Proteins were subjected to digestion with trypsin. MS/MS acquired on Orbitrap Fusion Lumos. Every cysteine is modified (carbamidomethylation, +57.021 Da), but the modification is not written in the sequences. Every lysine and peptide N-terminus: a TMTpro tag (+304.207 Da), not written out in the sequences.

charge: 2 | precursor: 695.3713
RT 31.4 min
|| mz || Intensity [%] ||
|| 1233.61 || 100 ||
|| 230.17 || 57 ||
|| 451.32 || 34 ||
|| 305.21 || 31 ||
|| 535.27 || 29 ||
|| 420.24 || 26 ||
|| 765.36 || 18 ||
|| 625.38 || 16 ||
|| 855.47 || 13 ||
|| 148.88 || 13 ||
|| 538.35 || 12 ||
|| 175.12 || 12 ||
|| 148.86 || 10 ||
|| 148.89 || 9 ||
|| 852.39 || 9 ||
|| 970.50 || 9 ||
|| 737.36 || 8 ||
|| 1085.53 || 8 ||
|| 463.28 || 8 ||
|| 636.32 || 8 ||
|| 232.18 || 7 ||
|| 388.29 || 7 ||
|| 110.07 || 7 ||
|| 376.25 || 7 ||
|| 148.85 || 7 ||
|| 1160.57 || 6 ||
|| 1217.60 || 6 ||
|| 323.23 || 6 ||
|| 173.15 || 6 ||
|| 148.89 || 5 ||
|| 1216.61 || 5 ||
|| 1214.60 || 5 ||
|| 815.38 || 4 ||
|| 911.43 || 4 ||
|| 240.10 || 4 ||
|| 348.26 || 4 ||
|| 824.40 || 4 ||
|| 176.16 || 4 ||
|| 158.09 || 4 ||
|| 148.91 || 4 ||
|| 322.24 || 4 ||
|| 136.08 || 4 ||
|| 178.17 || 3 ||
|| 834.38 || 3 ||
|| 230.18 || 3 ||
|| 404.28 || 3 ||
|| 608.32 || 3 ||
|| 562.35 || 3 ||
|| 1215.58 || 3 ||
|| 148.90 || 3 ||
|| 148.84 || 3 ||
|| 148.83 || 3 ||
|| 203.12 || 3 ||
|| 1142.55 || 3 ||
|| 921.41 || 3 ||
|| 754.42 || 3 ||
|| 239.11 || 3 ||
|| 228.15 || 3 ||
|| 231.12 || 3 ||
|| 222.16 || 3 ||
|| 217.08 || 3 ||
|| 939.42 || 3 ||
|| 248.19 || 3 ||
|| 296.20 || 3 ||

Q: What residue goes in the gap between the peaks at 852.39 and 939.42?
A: The separation is 87.03, consistent with serine (S) at residue mass 87.03.

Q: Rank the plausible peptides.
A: DDTESSK
Confidence in the match: 0.99

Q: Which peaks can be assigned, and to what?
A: 451.32 is y1, 538.35 is y2, 625.38 is y3, 754.42 is y4, 855.47 is y5, 970.50 is y6, 420.24 is b1, 535.27 is b2, 636.32 is b3, 765.36 is b4, 852.39 is b5, 939.42 is b6, 834.38 is b5-H2O, 921.41 is b6-H2O, 608.32 is a3, 737.36 is a4, 824.40 is a5, 911.43 is a6, 305.21 is cleaved tag

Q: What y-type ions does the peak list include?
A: y1, y2, y3, y4, y5 and y6.

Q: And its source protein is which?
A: Glutamine--fructose-6-phosphate aminotransferase [isomerizing] 2 (Gfpt2, Q9Z2Z9), residues 624 to 630.

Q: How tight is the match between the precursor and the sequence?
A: m/z (calc) = 695.3713; error = 0.0 ppm.

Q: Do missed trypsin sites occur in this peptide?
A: No missed cleavages.